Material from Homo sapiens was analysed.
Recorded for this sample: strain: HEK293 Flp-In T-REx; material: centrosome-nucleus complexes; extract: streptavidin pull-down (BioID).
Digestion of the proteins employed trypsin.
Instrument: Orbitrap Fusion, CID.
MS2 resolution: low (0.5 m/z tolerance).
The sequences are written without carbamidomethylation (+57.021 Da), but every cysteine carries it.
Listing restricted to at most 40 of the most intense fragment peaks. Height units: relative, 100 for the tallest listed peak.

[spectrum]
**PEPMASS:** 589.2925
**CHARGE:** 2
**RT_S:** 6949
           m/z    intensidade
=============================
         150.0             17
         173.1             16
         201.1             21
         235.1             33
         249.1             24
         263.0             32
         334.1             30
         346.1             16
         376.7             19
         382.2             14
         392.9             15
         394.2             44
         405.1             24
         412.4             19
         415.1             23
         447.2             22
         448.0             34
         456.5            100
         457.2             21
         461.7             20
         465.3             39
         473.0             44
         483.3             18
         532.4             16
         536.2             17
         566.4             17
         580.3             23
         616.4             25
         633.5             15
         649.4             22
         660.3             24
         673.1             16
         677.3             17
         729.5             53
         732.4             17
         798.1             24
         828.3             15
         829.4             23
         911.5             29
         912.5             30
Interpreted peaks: 150.0 is y(1) | 249.1 is y(2) | 660.3 is y(6) | 263.0 is b(2) | 334.1 is b(3) | 447.2 is b(4) | 729.5 is b(7) | 828.3 is b(8) | 911.5 is b(9)-H2O | 235.1 is a(2) | 580.3 is precursor-H2O^2+
Sequences that fit:
  MMAIAPNVTVM, 99%
Precursor mass error: -0.1 ppm
Bond coverage: 8 of 10
Species: Homo sapiens
Stretches of unproven order: P6-N7